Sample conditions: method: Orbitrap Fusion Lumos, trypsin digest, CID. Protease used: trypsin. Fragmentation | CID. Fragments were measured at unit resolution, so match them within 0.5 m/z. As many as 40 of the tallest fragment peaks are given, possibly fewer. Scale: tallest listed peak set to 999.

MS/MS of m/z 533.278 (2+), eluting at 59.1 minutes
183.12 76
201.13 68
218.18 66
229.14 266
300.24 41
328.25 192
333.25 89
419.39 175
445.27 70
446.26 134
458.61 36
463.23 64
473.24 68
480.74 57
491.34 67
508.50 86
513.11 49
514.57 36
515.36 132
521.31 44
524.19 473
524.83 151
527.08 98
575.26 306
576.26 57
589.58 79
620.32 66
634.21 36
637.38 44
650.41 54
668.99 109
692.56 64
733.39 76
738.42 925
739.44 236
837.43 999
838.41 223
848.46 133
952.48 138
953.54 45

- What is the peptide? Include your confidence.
  LDVYELDAK
Posterior probability: 99%
Next best: none in contention

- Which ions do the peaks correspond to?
  y7 = 837.43, y6 = 738.42, precursor-H2O(2+) = 524.19, y5 = 575.26, b2 = 229.14, y6 iso1 = 739.44, y7 iso1 = 838.41, b3 = 328.25, y7(2+) = 419.39, y8 = 952.48, y4 = 446.26, b7 = 848.46, y3 = 333.25, b6 = 733.39, b4-H2O = 473.24, b4 = 491.34, y2 = 218.18, b5 = 620.32, a4 = 463.23, y5 iso1 = 576.26, y8 iso1 = 953.54, a3 = 300.24

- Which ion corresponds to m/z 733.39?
  The signal at m/z 733.39 corresponds to b6, namely the first 6 residues (LDVYEL), charge 1+.

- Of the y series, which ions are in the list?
  y2, y3, y4, y5, y6, y7 and y8.